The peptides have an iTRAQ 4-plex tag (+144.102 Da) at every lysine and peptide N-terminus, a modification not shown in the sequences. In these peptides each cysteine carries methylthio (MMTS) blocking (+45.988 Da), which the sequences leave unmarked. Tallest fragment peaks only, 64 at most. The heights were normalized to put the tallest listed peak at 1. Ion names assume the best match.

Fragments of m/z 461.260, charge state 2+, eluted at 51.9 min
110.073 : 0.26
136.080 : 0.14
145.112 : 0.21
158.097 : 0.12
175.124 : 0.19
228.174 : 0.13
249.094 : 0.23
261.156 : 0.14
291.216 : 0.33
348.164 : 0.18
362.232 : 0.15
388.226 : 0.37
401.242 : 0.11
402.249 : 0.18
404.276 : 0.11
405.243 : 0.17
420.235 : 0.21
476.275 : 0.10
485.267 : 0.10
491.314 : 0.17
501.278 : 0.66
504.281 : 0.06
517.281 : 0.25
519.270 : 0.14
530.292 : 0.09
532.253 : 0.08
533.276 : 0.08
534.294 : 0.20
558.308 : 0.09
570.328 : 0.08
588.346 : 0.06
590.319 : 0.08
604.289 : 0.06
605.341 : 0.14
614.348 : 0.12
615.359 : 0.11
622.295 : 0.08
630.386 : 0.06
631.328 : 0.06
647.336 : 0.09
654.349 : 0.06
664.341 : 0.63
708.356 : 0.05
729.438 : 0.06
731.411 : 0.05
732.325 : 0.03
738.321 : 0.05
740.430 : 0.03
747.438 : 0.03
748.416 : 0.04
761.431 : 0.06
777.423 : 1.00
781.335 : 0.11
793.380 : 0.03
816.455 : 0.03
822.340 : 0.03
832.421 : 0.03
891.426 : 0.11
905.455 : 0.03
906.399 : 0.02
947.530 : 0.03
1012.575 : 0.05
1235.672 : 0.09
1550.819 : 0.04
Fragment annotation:
| m/z | ion |
|---|---|
| 388.226 | y4 |
| 517.281 | y5 +E |
| 664.341 | y6 +F |
| 534.294 | b3 +LFE |
| 605.341 | b4 +A |
Suggested sequence: LFEAAAR
Confidence in the match: probable, 95%
Mods: only the fixed ones
Formula: C39[13C]3H68N11[15N]O11
Calculated monoisotopic mass: 920.5202 Da
Backbone bonds with an ion: 4 of 6
Precursor neutral mass: 920.505 Da
Residues the ladder does not order: A5-R7

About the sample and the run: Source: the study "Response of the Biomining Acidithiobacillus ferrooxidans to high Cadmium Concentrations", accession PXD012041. Source organism: Acidithiobacillus ferrooxidans ATCC 53993. The sample: strain: ATCC 53993; material: cells; itraq mix: control (114), adapted to 100 mM CdSO4 (115), 60 min shock in 75 mM CdSO4 (116). For digestion, trypsin was used. The instrument used was TripleTOF 5600.